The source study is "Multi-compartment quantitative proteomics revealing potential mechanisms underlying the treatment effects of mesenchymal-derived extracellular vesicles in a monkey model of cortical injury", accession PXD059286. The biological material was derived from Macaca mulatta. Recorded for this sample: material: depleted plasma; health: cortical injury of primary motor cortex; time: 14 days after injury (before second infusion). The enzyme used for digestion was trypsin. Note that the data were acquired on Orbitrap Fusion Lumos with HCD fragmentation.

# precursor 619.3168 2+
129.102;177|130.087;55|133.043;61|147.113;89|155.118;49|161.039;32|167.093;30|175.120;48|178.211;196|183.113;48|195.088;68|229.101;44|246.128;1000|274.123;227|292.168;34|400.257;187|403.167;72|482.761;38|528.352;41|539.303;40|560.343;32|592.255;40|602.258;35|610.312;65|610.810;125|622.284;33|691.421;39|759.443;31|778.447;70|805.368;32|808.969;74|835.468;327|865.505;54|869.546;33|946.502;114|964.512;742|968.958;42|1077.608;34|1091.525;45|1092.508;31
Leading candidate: C[Carbamidomethyl]IEGSYKGPVK [very high, 99%]
Mods: carbamidomethylation on C1 | Formula: C54H88N14O17S | Monoisotopic mass: 1236.6173 Da | Precursor mass error: +1.4 ppm | Bond coverage: 8 of 10 | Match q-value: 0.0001
Fragment matches:
129.102;177 = y1-H2O|130.087;55 = y1-NH3|133.043;61 = a1|147.113;89 = y1|155.118;49 = unassigned|161.039;32 = unassigned|167.093;30 = unassigned|175.120;48 = unassigned|178.211;196 = unassigned|183.113;48 = unassigned|195.088;68 = unassigned|229.101;44 = unassigned|246.128;1000 = a2|274.123;227 = b2|292.168;34 = int YK|400.257;187 = y4|403.167;72 = b3|482.761;38 = y9++|528.352;41 = y5|539.303;40 = y10++|560.343;32 = unassigned|592.255;40 = unassigned|602.258;35 = unassigned|610.312;65 = prec-H2O++|610.810;125 = prec-NH3++|622.284;33 = unassigned|691.421;39 = y6|759.443;31 = unassigned|778.447;70 = y7|805.368;32 = unassigned|808.969;74 = unassigned|835.468;327 = y8|865.505;54 = unassigned|869.546;33 = unassigned|946.502;114 = y9-H2O|964.512;742 = y9|968.958;42 = unassigned|1077.608;34 = y10|1091.525;45 = b10|1092.508;31 = unassigned